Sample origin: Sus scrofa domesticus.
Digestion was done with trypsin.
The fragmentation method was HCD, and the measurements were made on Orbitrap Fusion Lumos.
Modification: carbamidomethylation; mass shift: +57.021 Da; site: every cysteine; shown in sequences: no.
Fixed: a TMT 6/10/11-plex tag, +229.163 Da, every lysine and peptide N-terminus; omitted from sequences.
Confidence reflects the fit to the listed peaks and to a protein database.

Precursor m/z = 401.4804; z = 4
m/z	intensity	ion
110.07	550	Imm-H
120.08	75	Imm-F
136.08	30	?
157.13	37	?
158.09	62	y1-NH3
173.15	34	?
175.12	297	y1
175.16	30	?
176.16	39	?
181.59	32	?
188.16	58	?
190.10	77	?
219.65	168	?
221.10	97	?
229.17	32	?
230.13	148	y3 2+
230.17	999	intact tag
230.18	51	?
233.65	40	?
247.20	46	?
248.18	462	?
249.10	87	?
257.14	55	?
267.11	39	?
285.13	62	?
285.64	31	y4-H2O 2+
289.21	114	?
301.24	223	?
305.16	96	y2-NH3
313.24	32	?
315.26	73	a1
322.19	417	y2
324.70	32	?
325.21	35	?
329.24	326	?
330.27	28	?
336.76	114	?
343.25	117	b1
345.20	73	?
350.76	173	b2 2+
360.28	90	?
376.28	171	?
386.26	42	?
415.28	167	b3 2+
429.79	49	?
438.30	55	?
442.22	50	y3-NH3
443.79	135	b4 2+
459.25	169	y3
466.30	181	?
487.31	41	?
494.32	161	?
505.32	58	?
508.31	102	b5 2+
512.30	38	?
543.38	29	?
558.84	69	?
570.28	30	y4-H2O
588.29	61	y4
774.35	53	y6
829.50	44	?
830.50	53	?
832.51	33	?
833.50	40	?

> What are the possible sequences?
LKEGEEHFR, probability 0.99

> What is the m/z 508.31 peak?
m/z 508.31 is due to b5 2+, that is, the first 5 residues (LKEGE), charge 2+.

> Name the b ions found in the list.
b1, b2, b3, b4 and b5.

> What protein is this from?
Cadherin-5 (CDH5, O02840), residues 190 to 198; the same sequence is also encoded elsewhere (other genes: 14).